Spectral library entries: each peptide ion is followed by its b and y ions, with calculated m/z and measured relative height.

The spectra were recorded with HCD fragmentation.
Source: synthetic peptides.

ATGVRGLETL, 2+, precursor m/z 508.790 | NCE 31
132.102 37 y1
173.092 20 b2
233.150 37 y2
392.719 3 b8++
485.283 4 b5
542.305 3 b6
655.389 19 b7
688.399 7 y6
784.431 100 b8
787.467 3 y7
844.489 64 y8
885.479 37 b9
945.536 8 y9

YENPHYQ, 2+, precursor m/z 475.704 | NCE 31
147.076 19 y1
293.113 30 b2
310.140 25 y2
447.199 100 y3
544.251 53 y4
641.268 29 b5
658.294 22 y5
787.337 36 y6

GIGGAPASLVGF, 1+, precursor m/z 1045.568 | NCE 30
166.086 2 y1
223.108 5 y2
228.134 4 b3
285.156 4 b4
322.176 8 y3
356.193 32 b5
435.260 6 y4
453.246 11 b6
524.283 29 b7
611.315 32 b8
690.382 100 y7
724.399 38 b9
761.419 7 y8
823.467 23 b10
875.462 3 y10
880.489 5 b11

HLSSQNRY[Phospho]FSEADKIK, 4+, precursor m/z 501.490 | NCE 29
147.113 58 y1
251.150 55 b2
260.197 14 y2
287.682 38 y5++
388.292 12 y3
412.212 11 b7++
434.187 11 b10+++
469.253 14 y8++
503.319 52 y4
533.727 84 b8++
574.356 100 y5
607.261 52 b9++
650.777 70 b10++
703.398 16 y6
715.298 51 b11++
808.331 13 b13++
833.385 9 y13++
876.901 12 y14++